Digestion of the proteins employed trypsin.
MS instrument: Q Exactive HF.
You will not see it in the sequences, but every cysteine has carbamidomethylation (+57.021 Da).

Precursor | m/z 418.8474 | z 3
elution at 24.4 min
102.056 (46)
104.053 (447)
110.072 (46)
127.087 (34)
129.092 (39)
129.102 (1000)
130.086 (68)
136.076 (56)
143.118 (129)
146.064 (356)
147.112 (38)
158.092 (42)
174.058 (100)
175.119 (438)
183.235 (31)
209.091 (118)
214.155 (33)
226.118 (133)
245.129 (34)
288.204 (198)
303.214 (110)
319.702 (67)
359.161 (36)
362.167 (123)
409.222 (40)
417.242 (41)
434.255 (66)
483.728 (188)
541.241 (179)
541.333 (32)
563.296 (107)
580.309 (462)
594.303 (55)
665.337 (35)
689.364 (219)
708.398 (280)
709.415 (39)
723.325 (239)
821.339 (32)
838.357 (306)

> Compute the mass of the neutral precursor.
The neutral mass is 1253.520 Da, from (m/z − 1.00728) × 3.

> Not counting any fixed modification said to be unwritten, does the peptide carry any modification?
Yes (acetylation on the N-terminus).

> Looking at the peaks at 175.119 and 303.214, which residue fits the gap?
The distance between the peaks is 128.095, which fits the residue mass of lysine (K), 128.095.

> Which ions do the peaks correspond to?
175.119  y(1)
303.214  y(2)
434.255  y(3)
563.296  y(4)
723.325  y(5)
362.167  y(5)^2
838.357  y(6)
483.728  y(7)^2
541.241  y(8)^2
174.058  b(1)
209.091  b(3)^2
158.092  y(1)-NH3
146.064  a(1)
102.056  imm E
104.053  imm M

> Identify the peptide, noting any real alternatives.
[Acetyl]-MDKDCEMKR
Conf.: high
Lower-ranked matches: none close

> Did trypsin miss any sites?
No cut occurred after K3 and K8, so the count is 2.

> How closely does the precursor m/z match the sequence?
m/z (calc) = 418.8474; error = +0.1 ppm.

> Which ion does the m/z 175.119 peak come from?
At m/z 175.119 the ion is y(1), which denotes the last residue (R), charge 1+.

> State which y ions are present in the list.
y1, y2, y3, y4, y5, y6, y7 and y8.